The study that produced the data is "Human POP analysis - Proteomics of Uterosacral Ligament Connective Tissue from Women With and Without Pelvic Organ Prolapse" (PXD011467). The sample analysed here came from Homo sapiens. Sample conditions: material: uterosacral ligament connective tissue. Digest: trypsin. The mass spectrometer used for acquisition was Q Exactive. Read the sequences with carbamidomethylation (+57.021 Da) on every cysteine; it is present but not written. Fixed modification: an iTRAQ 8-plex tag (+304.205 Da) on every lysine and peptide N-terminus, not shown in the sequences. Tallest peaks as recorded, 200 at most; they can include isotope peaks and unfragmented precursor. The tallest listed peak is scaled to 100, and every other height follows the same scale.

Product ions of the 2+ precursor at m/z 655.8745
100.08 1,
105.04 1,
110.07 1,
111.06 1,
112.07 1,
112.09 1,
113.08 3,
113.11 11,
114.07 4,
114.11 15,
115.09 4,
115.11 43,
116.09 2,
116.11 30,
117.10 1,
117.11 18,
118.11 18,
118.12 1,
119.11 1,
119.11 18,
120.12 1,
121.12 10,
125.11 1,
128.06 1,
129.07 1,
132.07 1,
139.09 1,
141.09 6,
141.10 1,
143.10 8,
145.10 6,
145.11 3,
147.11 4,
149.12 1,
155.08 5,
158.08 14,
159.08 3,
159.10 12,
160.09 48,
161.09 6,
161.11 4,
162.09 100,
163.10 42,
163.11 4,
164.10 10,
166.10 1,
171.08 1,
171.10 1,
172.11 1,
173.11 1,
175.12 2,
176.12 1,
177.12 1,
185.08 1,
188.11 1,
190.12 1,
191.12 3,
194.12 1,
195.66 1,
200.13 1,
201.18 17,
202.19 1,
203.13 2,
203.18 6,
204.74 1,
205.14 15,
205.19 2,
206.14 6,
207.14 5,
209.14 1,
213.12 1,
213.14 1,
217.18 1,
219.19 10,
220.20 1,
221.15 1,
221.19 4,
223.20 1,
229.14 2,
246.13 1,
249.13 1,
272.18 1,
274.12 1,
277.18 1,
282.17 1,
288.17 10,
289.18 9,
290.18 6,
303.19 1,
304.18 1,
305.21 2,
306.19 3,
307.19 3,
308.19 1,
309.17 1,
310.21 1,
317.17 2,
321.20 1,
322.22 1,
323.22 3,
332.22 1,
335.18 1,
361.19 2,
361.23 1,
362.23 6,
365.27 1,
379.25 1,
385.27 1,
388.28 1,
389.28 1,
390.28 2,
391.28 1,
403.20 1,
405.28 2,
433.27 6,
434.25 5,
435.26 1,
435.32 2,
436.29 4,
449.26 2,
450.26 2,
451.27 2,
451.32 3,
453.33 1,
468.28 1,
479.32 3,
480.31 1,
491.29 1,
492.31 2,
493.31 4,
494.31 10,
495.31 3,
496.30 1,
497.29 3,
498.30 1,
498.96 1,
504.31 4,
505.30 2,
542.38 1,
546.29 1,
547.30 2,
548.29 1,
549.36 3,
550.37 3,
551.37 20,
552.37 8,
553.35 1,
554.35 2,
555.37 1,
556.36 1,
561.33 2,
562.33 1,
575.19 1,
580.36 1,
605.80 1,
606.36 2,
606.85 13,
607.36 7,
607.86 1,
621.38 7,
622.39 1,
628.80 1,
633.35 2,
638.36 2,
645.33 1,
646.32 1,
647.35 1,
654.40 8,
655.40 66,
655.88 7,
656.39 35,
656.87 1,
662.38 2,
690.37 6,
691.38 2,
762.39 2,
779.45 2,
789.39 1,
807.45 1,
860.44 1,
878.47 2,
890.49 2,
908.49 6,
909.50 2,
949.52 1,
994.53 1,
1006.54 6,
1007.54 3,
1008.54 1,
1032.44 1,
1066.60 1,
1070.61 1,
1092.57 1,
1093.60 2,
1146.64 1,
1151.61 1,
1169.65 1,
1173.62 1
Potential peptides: {"GAAGEP[+15.9949]GK": 0.40, "other": 0.60}
Precursor neutral mass: 1309.734 Da
Marked peaks: 451.32 = y1, 621.38 = y3, 807.45 = y5, 878.47 = y6, 949.52 = y7, 362.23 = b1, 433.27 = b2, 504.31 = b3, 561.33 = b4, 690.37 = b5, 860.44 = b7, 405.28 = a2, 655.88 = parent 2+, 305.21 = intact tag, 113.11 = tag reporter, 114.11 = tag reporter, 115.11 = tag reporter, 116.11 = tag reporter, 117.10 = tag reporter, 117.11 = tag reporter, 118.11 = tag reporter, 118.12 = tag reporter, 119.11 = tag reporter, 119.11 = tag reporter, 120.12 = tag reporter, 121.12 = tag reporter, 562.33 = b4 isotope, 622.39 = y3 isotope, 691.38 = b5 isotope